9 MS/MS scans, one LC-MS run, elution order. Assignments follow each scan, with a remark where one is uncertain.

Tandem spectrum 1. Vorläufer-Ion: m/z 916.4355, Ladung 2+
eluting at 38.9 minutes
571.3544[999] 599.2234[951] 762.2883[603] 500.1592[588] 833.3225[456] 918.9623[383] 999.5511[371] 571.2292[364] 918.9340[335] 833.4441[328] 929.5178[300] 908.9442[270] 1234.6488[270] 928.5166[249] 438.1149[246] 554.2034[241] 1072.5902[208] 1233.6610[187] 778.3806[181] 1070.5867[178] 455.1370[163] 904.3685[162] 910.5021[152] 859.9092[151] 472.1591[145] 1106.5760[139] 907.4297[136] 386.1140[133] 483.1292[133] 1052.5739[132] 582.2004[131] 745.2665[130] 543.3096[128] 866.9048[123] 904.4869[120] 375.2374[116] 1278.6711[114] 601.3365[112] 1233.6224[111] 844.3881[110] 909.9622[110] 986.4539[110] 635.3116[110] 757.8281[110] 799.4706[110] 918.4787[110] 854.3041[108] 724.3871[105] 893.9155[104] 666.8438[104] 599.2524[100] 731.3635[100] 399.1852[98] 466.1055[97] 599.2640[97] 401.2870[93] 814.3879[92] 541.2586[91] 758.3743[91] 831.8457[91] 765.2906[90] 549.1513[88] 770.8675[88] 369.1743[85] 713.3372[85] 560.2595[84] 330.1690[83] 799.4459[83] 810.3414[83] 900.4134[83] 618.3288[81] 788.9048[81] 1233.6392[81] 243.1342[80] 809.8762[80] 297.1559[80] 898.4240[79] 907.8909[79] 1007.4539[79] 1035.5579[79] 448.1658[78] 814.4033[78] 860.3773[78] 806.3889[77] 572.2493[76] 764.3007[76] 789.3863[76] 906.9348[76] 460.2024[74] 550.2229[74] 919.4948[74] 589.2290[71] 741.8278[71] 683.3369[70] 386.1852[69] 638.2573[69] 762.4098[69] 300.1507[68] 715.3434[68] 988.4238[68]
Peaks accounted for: y(6) = 571.3544 | y(8) +EV = 799.4706 | y(9) +E = 928.5166 | y(10) +A = 999.5511 | y(11) +A = 1070.5867 | y(12) +Y = 1233.6392 | b(3) +C[Carbamidomethyl]N[Ammonia-loss]Q = 386.1140 | b(4) +N = 500.1592 | b(5) +V = 599.2234 | b(6) +Y = 762.2883 | b(7) +A = 833.3225 | b(8) +A = 904.3685 | y(9)-H2O = 910.5021 | y(11)-H2O = 1052.5739 | b(4)-NH3 = 483.1292 | b(5)-NH3 = 582.2004 | b(6)-NH3 = 745.2665 | a(4) = 472.1591 | a(5) = 571.2292 | parent-H2O^2 = 907.4297 | PAAG internal = 297.1559
First choice: C[Carbamidomethyl]N[Ammonia-loss]QNVYAAEEVPAAGKK
Confidence in the match: tentative, 40%
Close rivals: C[Carbamidomethyl]NQ[Ammonia-loss]NVYAAEEVPAAGKK [doubtful, 30%]; C[Carbamidomethyl]NQN[Ammonia-loss]VYAAEEVPAAGKK [doubtful, 5%]; other [doubtful, 25%]
Measured neutral mass: 1830.856 Da

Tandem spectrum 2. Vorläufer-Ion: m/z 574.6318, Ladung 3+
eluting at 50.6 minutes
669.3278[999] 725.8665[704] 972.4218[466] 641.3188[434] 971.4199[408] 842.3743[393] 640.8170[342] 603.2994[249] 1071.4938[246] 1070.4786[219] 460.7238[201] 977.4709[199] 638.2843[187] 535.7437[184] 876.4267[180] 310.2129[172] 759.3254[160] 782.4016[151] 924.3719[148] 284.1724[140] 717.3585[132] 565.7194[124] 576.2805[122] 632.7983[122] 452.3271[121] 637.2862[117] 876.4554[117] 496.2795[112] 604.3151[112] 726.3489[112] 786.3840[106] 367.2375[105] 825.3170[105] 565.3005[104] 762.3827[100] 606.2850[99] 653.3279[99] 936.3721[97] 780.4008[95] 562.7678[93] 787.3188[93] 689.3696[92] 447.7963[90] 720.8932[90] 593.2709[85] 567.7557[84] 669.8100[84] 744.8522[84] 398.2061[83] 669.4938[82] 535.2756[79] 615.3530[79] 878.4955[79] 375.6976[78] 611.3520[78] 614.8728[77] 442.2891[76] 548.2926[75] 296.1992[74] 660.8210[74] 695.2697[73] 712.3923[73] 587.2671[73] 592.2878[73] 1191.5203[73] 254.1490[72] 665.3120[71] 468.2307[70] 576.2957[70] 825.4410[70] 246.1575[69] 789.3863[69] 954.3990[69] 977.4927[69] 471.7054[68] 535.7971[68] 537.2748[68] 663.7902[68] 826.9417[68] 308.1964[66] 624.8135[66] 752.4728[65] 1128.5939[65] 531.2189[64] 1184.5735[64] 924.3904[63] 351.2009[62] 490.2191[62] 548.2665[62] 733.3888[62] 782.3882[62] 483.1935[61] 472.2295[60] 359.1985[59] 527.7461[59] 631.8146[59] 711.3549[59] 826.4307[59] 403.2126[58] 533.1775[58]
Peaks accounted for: nothing assigned
First choice: not identified
Measured neutral mass: 1720.874 Da

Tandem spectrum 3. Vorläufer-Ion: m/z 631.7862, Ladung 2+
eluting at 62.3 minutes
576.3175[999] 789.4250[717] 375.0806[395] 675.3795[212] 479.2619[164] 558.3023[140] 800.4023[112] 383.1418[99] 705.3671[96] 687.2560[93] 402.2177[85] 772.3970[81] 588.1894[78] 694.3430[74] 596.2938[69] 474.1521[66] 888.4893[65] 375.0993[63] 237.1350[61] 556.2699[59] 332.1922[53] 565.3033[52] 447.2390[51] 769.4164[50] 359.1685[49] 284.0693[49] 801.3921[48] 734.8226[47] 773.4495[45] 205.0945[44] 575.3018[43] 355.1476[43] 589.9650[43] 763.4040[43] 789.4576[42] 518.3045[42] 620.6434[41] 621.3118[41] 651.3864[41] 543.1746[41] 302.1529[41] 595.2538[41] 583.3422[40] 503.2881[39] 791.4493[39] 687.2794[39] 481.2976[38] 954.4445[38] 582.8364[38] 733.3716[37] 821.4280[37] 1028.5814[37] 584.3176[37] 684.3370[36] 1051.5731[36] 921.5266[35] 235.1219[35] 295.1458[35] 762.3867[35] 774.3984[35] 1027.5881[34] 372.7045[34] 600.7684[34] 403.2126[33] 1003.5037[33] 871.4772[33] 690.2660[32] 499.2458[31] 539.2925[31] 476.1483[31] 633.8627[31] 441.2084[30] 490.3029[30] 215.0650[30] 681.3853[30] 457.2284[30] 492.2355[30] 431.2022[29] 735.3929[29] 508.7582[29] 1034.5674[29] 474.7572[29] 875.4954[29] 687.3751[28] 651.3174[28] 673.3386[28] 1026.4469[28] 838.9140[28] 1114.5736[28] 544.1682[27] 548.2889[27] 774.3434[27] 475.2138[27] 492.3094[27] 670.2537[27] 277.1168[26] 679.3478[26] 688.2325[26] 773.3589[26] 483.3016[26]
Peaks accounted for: y(4) = 332.1922 | y(5) +F = 479.2619 | y(6) +P = 576.3175 | y(7) +V = 675.3795 | y(8) +N = 789.4250 | y(9) +V = 888.4893 | b(3) +C[Pyro-carbamidomethyl]AC[Carbamidomethyl] = 375.0806 | b(4) +V = 474.1521 | b(5) +N = 588.1894 | b(6) +V = 687.2560 | y(8)-NH3 = 772.3970 | y(9)-NH3 = 871.4772 | PFGG internal = 359.1685
First choice: C[Pyro-carbamidomethyl]AC[Carbamidomethyl]VNVPFGGAK
Confidence in the match: leaning, 75%
Close rivals: other [doubtful, 25%]
Measured neutral mass: 1261.558 Da

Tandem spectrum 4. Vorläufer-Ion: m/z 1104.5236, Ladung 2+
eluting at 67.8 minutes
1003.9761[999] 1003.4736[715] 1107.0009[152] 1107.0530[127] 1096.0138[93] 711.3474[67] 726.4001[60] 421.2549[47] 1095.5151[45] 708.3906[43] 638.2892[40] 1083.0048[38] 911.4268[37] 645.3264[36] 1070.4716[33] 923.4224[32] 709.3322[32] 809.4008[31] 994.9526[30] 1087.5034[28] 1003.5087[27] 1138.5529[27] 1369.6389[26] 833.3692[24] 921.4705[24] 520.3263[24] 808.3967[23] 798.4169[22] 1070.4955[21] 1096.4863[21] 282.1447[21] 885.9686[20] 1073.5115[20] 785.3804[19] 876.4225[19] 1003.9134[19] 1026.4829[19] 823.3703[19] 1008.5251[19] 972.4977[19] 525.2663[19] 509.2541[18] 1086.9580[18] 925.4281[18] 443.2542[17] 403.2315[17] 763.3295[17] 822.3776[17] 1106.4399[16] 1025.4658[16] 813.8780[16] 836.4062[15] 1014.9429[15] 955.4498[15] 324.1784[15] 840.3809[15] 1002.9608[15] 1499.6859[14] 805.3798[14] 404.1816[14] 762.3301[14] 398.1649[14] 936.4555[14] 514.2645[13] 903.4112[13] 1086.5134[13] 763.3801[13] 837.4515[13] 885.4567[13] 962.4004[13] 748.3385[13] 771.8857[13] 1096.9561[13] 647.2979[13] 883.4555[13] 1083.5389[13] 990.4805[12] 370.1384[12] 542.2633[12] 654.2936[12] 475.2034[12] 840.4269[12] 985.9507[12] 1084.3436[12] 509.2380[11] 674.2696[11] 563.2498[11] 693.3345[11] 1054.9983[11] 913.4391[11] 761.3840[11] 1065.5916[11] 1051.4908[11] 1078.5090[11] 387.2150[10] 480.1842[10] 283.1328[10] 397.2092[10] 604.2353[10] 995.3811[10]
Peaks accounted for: y(3) +QQK = 403.2315 | y(5) +NQ = 645.3264 | y(6) +Y = 808.3967 | y(7) +D = 923.4224 | y(8) +F = 1070.4955 | y(16)^2 = 1003.4736 | b(4) = 397.2092 | b(5) +Q = 525.2663 | b(6) +W = 711.3474 | b(7) +E = 840.3809 | b(8) +A = 911.4268 | b(9) +N = 1025.4658 | b(10) +I = 1138.5529 | y(4)-NH3 = 514.2645 | y(16)-NH3^2 = 994.9526 | b(3)-H2O = 282.1447 | b(6)-H2O = 693.3345 | b(7)-H2O = 822.3776 | b(7)-NH3 = 823.3703 | parent-H2O^2 = 1095.5151 | parent-NH3^2 = 1096.0138 | PPQW internal = 509.2541 | PPQWE internal = 638.2892 | PPQWEA internal = 709.3322 | y(16)^2+i = 1003.9761
First choice: TTPPQWEANIFDYNQQQK
Confidence in the match: confident, 99%
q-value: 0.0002; Source protein: Mammalian ependymin-related protein 1 (EDS130_LOCUS11097, A0A814BK66); Position in protein: 22-39; Measured neutral mass: 2207.033 Da

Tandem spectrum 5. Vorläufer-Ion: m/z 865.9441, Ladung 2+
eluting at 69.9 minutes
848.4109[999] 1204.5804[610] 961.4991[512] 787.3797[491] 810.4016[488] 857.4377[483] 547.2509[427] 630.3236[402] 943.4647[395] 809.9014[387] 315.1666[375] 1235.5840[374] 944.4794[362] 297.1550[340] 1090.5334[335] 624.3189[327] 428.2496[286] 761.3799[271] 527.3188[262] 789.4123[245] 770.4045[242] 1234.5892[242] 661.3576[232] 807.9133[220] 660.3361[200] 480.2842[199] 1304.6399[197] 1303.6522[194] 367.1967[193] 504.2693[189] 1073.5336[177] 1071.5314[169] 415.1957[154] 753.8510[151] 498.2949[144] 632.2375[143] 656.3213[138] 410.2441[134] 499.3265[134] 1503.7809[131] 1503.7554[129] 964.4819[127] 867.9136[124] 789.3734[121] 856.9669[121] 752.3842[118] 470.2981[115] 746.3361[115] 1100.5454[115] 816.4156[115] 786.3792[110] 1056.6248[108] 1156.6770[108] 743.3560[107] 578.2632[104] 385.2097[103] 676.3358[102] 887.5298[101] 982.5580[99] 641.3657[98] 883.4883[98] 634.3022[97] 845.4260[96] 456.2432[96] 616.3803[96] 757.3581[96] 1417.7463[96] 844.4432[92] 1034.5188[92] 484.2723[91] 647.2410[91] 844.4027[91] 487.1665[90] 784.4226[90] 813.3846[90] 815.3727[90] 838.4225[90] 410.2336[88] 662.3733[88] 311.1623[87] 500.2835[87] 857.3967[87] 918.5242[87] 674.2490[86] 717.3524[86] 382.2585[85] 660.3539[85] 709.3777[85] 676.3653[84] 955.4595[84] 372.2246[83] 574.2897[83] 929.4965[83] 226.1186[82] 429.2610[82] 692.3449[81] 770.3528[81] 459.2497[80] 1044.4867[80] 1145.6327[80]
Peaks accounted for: y(4) = 547.2509 | y(5) +L = 660.3361 | y(7) +TS = 848.4109 | y(8) +L = 961.4991 | y(9) +E = 1090.5334 | y(10) +N = 1204.5804 | y(11) +V = 1303.6522 | y(13) +SL = 1503.7554 | y(13)^2 = 752.3842 | y(14)^2 +Q = 816.4156 | b(3) +VQS = 315.1666 | b(4) +L = 428.2496 | b(5) +V = 527.3188 | b(6) +N = 641.3657 | b(7) +E = 770.4045 | b(8) +L = 883.4883 | y(8)-NH3 = 944.4794 | y(14)-NH3^2 = 807.9133 | b(3)-H2O = 297.1550 | b(4)-H2O = 410.2441 | a(5) = 499.3265 | parent-NH3^2 = 857.4377 | LVNE internal = 456.2432
First choice: VQSLVNELTSLENQ[Deamidated]R
Confidence in the match: leaning, 75%
Close rivals: VQSLVNELTSLEN[Deamidated]QR [doubtful, 20%]
Measured neutral mass: 1729.874 Da

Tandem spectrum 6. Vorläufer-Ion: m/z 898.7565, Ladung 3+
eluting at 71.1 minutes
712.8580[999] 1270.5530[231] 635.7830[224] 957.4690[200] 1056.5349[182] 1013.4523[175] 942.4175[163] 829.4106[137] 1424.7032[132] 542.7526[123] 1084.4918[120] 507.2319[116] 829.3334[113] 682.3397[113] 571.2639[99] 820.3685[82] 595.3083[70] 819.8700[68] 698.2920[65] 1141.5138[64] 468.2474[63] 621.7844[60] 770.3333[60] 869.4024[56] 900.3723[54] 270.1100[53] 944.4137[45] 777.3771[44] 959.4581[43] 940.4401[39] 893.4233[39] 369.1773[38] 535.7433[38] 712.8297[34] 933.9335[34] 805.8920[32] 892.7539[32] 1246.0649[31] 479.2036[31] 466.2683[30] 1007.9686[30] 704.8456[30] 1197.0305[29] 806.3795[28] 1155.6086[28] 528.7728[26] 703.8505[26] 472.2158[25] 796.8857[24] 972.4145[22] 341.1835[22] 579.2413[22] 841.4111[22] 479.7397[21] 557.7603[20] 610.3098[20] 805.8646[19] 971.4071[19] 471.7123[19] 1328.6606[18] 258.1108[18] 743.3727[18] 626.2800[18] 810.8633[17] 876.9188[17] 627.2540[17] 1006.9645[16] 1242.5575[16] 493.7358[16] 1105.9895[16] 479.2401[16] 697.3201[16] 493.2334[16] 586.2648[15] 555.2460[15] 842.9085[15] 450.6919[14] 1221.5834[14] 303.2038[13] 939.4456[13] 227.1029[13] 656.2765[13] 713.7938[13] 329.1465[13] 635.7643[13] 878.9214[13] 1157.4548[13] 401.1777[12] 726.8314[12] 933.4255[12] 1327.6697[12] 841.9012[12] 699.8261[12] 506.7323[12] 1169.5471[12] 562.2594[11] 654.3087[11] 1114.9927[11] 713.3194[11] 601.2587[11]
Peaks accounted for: nothing assigned
First choice: no confident match
Measured neutral mass: 2693.248 Da

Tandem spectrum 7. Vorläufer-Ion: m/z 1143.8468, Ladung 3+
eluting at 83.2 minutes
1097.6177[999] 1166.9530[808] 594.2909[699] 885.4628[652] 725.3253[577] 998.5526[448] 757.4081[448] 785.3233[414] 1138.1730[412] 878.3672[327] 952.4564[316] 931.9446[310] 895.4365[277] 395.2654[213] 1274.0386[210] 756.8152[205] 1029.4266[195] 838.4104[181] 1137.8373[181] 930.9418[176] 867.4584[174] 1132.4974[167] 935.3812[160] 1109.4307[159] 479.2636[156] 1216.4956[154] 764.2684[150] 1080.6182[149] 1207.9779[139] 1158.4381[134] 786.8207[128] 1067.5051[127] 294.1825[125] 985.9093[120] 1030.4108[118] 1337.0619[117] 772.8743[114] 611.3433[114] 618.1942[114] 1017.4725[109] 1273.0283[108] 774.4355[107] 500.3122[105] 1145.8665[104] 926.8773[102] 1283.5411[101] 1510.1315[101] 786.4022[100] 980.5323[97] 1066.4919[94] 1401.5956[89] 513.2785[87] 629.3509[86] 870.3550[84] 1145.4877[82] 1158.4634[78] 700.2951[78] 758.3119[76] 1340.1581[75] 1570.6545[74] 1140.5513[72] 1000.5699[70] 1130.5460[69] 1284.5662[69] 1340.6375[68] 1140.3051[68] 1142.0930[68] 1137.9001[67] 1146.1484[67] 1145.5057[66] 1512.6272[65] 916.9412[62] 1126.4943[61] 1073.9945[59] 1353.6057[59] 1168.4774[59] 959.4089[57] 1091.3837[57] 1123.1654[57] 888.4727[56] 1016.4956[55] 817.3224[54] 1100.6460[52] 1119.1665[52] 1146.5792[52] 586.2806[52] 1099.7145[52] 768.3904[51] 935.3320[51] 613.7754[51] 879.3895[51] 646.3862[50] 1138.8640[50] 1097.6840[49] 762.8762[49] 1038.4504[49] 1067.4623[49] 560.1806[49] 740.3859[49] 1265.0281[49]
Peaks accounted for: y(2) +FK = 294.1825 | y(4) +NA = 479.2636 | y(5) +D = 594.2909 | y(6) +M = 725.3253 | y(7) +L = 838.4104 | y(8) +G = 895.4365 | y(9) +G = 952.4564 | y(10) +N = 1066.4919 | y(11)^2 +C[Carbamidomethyl] = 613.7754 | y(12) +G = 1283.5411 | y(14) +NN[Deamidated] = 1512.6272 | y(14)^2 = 756.8152 | y(15)^2 +G = 785.3233 | y(16)^2 +W = 878.3672 | y(17)^2 +N = 935.3812 | y(18)^2 +T = 985.9093 | y(19)^2 +S = 1029.4266 | y(20)^2 +C[Carbamidomethyl] = 1109.4307 | y(21)^2 +D = 1166.9530 | y(22)^2 +V = 1216.4956 | y(23)^2 +L = 1273.0283 | y(24)^2 +Q = 1337.0619 | b(5) = 500.3122 | b(6) +E = 629.3509 | b(7) +Q = 757.4081 | b(8) +Q = 885.4628 | b(9) +L = 998.5526 | b(10) +V = 1097.6177 | y(17)-NH3^2 = 926.8773 | y(21)-NH3^2 = 1158.4381 | y(22)-NH3^2 = 1207.9779 | b(4)-H2O = 395.2654 | b(6)-H2O = 611.3433 | b(7)-NH3 = 740.3859 | b(8)-H2O = 867.4584 | b(9)-H2O = 980.5323 | parent-H2O^3 = 1137.8373 | parent-NH3^3 = 1138.1730
First choice: LVSLSEQQLVDC[Carbamidomethyl]STNWGNN[Deamidated]GC[Carbamidomethyl]NGGLMDNAFK
Confidence in the match: leaning, 80%
Close rivals: LVSLSEQQLVDC[Carbamidomethyl]STNWGN[Deamidated]NGC[Carbamidomethyl]NGGLMDNAFK [doubtful, 15%]
Measured neutral mass: 3428.519 Da

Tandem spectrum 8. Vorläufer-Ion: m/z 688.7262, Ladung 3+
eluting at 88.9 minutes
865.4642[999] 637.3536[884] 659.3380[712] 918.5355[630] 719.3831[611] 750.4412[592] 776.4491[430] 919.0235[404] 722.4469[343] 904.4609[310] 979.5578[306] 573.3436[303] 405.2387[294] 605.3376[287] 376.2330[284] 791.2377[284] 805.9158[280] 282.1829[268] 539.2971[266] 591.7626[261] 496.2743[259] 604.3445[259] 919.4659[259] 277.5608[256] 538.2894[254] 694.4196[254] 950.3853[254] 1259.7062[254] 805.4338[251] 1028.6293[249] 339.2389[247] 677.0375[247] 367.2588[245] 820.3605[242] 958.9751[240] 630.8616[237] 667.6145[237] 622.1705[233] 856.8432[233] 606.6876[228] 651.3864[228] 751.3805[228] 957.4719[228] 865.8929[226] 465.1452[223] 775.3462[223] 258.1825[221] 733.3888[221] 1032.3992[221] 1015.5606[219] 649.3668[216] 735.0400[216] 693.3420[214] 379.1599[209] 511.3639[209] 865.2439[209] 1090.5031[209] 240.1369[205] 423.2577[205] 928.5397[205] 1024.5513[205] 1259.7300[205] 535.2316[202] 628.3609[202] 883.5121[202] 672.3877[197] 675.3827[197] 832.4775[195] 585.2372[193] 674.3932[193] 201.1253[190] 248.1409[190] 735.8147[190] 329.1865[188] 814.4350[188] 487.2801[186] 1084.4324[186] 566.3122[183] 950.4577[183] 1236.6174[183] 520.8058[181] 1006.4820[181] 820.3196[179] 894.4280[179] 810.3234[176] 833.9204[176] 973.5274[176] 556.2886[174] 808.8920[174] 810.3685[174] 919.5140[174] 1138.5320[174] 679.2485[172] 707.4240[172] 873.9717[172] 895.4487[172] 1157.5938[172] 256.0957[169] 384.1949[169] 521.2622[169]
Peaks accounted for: y(3) +YIK = 423.2577 | y(4) +D = 538.2894 | y(5) +V = 637.3536 | y(6) +L = 750.4412 | y(7) +D = 865.4642 | y(11) = 1259.7300 | y(12)^2 +K = 694.4196 | b(7) = 805.4338 | b(9) +PA = 973.5274 | b(9)^2 = 487.2801 | y(4)-NH3 = 521.2622 | b(5)-H2O = 496.2743 | b(6)-H2O = 659.3380 | b(12)-NH3^2 = 649.3668 | PAI internal = 282.1829
First choice: E[Methyl]VATVYKPAIIDLVDYIK
Confidence in the match: tentative, 55%
Close rivals: EVATVYK[Methyl]PAIIDLVDYIK [doubtful, 10%]; other [doubtful, 35%]
Measured neutral mass: 2063.157 Da

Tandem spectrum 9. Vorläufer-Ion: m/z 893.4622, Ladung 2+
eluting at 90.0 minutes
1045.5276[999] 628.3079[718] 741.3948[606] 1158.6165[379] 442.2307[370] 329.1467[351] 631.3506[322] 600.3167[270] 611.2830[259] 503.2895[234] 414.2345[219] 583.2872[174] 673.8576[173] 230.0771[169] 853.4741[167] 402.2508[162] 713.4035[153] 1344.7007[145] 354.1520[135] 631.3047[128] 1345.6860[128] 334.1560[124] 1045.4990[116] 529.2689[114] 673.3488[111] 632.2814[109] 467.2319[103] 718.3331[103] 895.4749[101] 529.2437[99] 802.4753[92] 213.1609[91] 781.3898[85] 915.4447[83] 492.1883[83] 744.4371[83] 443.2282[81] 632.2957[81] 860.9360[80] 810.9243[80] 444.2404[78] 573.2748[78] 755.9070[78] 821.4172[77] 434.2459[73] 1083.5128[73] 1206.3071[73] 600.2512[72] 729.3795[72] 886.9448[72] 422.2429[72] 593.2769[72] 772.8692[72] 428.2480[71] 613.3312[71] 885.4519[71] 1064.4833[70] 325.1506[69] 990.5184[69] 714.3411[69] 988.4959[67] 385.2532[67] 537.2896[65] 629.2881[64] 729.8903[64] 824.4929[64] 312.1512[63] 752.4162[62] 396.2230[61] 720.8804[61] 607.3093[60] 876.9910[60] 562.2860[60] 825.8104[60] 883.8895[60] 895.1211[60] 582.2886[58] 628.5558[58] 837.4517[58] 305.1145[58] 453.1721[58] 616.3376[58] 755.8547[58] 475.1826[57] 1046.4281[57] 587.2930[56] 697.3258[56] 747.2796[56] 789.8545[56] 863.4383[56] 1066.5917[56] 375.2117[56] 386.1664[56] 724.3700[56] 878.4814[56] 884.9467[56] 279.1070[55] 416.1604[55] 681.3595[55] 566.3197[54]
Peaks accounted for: y(4) = 402.2508 | y(5) +T = 503.2895 | y(6) +Q = 631.3506 | y(7) +I = 744.4371 | y(9) +DE = 988.4959 | y(10) +G = 1045.5276 | y(11) +I = 1158.6165 | y(12) +W = 1344.7007 | y(13)^2 +L = 729.3795 | b(2) +NN[Deamidated] = 230.0771 | b(3) +V = 329.1467 | b(4) +L = 442.2307 | b(5) +W = 628.3079 | b(6) +I = 741.3948 | y(6)-H2O = 613.3312 | y(13)-NH3^2 = 720.8804 | b(5)-NH3 = 611.2830 | b(6)-NH3 = 724.3700 | b(7)-NH3 = 781.3898 | a(4) = 414.2345 | a(5) = 600.3167 | a(6) = 713.4035 | parent-NH3^2 = 884.9467 | VL internal = 213.1609 | parent-NH3^2+i = 885.4519
First choice: NN[Deamidated]VLWIGDEIQTGLGR
Confidence in the match: fairly confident, 85%
Close rivals: N[Deamidated]NVLWIGDEIQTGLGR [doubtful, 15%]
Measured neutral mass: 1784.910 Da

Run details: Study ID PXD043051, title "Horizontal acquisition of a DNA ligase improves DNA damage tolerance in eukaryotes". Material from Adineta vaga was analysed. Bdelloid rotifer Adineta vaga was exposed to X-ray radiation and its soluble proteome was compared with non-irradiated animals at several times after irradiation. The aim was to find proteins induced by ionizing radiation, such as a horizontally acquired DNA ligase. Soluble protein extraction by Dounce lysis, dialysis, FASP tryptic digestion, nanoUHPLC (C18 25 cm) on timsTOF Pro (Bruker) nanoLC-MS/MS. Experimental condition: material: whole animal soluble protein extract. The peptides come from proteins digested with trypsin. Data were collected on timsTOF Pro.